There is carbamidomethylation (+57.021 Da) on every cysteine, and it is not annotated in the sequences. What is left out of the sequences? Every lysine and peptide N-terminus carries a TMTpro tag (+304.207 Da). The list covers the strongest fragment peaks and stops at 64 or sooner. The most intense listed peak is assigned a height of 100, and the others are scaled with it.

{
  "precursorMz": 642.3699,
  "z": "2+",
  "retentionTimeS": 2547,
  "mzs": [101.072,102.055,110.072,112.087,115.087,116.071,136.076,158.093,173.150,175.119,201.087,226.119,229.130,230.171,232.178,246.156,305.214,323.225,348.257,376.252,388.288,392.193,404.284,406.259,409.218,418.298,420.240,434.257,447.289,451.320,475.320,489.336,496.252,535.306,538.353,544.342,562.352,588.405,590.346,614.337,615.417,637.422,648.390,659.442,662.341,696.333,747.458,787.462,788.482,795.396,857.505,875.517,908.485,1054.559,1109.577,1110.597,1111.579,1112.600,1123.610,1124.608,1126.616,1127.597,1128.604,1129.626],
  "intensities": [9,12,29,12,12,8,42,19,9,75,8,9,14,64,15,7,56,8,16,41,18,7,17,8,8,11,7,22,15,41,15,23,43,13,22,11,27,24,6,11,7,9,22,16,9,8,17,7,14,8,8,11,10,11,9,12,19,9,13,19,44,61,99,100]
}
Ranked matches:
1. AIVAESYAR - 99%
Mods: only the fixed ones
Formula: C51[13C]7H95N13[15N]2O17
Theoretical neutral mass: 1282.7206 Da
Error: +3.6 ppm
Measured neutral mass: 1282.725 Da
Order not shown by the fragments: none
Peak annotations: {"102.055": "imm(E)", "112.087": "imm(R-NH3)", "136.076": "imm(Y)", "158.093": "y1-NH3", "175.119": "y1", "229.130": "y2-NH3", "246.156": "y2", "305.214": "cleaved tag", "348.257": "a1", "376.252": "b1", "392.193": "y3-NH3", "409.218": "y3", "489.336": "b2", "496.252": "y4", "588.405": "b3", "659.442": "b4", "696.333": "y6", "788.482": "b5", "795.396": "y7", "857.505": "b6-H2O", "875.517": "b6", "908.485": "y8"}

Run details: The sample derives from Arabidopsis thaliana. Sample details: material: seedlings; medium: MS solid medium. The protein sample was treated with trypsin for digestion. Mass spectrometer Q Exactive HF, fragmentation HCD.